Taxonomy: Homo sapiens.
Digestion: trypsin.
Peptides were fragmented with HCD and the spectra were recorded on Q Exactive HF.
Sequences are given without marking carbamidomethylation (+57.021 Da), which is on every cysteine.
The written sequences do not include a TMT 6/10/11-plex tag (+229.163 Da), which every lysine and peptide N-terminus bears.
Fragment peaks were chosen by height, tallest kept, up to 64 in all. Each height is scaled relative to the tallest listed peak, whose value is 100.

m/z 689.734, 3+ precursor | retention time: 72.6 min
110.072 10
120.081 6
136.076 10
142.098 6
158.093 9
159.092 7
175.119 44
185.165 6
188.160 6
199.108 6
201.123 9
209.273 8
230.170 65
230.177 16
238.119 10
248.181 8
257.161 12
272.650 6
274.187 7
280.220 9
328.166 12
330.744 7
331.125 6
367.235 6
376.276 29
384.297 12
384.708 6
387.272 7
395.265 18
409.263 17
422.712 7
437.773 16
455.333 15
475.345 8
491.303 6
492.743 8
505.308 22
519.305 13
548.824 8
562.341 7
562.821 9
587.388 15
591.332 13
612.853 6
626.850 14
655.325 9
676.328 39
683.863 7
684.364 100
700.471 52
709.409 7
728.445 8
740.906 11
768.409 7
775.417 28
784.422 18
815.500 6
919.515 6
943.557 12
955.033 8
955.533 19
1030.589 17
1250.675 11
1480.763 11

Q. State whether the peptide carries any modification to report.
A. No reportable modification.

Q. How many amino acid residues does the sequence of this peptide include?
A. 15 residues long.

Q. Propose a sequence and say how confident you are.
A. KTEGYSGADISIIVR
Confidence: firm

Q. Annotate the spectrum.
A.
  175.119 y1
  274.187 y2
  387.272 y3
  587.388 y5
  700.471 y6
  815.500 y7
  943.557 y9
  1030.589 y10
  1250.675 y12
  1480.763 y14
  409.263 b3++
  437.773 b4++
  519.305 b5++
  562.821 b6++
  591.332 b7++
  626.850 b8++
  684.364 b9++
  740.906 b10++
  784.422 b11++
  158.093 y1-NH3
  257.161 y2-NH3
  775.417 b11-H2O++
  201.123 IS internal
  331.125 SGAD internal
  136.076 Y immonium
  230.170 cleaved tag